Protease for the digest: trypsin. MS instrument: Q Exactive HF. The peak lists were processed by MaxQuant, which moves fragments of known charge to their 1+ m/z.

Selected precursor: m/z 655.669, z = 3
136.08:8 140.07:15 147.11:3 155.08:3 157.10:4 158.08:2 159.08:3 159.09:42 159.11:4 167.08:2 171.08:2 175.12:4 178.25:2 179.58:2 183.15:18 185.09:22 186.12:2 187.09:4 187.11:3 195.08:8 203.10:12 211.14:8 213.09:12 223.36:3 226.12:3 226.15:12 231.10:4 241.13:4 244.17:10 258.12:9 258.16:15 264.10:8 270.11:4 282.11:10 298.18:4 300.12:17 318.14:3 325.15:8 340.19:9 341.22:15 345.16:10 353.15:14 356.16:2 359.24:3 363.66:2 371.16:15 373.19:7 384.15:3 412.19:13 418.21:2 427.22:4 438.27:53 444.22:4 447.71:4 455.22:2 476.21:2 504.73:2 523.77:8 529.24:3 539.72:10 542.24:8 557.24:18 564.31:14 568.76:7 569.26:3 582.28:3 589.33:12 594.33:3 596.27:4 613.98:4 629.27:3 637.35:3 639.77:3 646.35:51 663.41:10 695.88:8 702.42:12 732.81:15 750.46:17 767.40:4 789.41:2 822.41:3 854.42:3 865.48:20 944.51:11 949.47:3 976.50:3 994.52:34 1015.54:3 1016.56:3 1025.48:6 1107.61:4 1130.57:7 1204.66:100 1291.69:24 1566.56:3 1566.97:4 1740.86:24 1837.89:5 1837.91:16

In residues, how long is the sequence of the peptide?
A total of 18 residues.

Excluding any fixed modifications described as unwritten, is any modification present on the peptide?
The answer is no.

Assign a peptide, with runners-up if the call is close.
1. ETSAWVSPIEDSPKPPPK (0.99)

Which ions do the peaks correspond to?
147.11 [y1], 157.10 [internal-SP-CO], 159.08 [internal-SA], 159.09 [W immonium], 159.11 [internal-VS-CO], 167.08 [internal-SP-H2O], 183.15 [internal-PI-CO], 185.09 [internal-SP], 187.11 [internal-VS], 203.10 [a2], 211.14 [internal-PI], 213.09 [b2-H2O], 226.15 [y2-H2O], 231.10 [b2], 244.17 [y2], 258.12 [internal-AW], 298.18 [internal-SPI], 300.12 [b3-H2O], 340.19 [internal-PIE], 341.22 [y3], 345.16 [internal-SAW], 371.16 [b4-H2O], 373.19 [internal-WVS], 427.22 [internal-SPIE], 438.27 [y4], 444.22 [internal-SAWV], 455.22 [internal-PIED], 542.24 [internal-PIEDS], 557.24 [b5-H2O], 594.33 [y11-NH3++], 637.35 [y12-H2O++], 646.35 [y12++], 663.41 [y6], 695.88 [y13++], 750.46 [y7], 865.48 [y8], 976.50 [y9-H2O], 994.52 [y9], 1107.61 [y10], 1204.66 [y11], 1291.69 [y12]

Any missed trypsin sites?
There are none.

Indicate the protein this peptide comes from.
6-phosphogluconolactonase (BJF96_g4411, A0A2J8CYH1), residues 172 to 189.

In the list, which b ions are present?
b2.